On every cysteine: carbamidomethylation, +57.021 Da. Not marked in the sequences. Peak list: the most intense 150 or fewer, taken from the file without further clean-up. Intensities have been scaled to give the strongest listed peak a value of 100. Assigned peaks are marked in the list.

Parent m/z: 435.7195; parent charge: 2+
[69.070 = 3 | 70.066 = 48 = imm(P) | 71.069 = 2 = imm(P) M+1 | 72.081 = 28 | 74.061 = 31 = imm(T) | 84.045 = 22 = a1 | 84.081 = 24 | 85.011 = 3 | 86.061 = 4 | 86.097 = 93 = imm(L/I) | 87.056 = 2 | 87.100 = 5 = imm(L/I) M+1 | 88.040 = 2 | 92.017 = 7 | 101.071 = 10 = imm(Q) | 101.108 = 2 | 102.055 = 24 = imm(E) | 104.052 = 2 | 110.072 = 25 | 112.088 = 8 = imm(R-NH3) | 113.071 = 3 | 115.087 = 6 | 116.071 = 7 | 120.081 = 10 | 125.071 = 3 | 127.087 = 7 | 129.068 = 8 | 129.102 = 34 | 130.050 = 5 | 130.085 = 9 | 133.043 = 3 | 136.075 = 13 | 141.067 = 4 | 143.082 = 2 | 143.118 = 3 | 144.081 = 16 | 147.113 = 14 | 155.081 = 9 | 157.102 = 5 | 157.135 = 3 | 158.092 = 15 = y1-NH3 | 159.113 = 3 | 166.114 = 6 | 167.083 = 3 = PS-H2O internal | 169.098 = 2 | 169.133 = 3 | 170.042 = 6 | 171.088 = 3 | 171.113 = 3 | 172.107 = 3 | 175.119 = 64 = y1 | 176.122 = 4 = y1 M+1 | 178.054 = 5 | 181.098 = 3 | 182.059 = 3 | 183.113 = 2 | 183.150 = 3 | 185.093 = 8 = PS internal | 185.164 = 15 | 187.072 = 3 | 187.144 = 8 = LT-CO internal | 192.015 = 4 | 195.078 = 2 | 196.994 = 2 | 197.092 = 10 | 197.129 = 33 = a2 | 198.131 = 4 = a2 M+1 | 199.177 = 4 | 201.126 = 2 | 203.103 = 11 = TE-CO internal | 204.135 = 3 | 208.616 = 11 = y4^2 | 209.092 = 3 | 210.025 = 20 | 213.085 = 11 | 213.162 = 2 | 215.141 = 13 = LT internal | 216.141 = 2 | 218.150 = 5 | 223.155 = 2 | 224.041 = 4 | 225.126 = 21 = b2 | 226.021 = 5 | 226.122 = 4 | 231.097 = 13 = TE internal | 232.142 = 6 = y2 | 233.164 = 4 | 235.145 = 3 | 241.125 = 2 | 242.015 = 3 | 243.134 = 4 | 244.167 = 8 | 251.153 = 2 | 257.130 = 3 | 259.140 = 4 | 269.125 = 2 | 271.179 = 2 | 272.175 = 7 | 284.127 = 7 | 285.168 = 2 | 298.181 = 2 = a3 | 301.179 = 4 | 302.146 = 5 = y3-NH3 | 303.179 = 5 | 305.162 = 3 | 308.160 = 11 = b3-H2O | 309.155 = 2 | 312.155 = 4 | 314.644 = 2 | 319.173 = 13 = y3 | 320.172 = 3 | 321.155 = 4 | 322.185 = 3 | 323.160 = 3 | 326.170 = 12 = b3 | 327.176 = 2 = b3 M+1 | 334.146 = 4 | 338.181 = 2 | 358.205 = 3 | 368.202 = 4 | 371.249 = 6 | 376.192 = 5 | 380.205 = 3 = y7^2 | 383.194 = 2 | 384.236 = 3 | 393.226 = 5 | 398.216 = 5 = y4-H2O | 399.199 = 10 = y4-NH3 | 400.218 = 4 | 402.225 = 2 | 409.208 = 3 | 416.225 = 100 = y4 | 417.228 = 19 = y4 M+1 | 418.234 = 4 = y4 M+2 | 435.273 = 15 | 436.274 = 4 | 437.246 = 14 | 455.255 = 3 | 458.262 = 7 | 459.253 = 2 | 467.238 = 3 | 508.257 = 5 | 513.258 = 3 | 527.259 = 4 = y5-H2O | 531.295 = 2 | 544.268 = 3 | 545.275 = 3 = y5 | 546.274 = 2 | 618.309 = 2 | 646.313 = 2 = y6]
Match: (pyro)-QLTEPSGR (confidence 0.99)
Calculated mass: 869.4243 Da | Mass error: +0.2 ppm | Share of listed intensity explained: 52% | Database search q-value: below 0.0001 | Residues the ladder does not order: none

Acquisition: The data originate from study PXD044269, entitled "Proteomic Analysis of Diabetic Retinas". This sample is of Mus musculus origin. Sample conditions: strain: C57BL/6J; material: retina; extract: global proteome (no glycan enrichment). The proteins were cleaved with trypsin. Spectra were recorded on LTQ Orbitrap Velos using HCD fragmentation.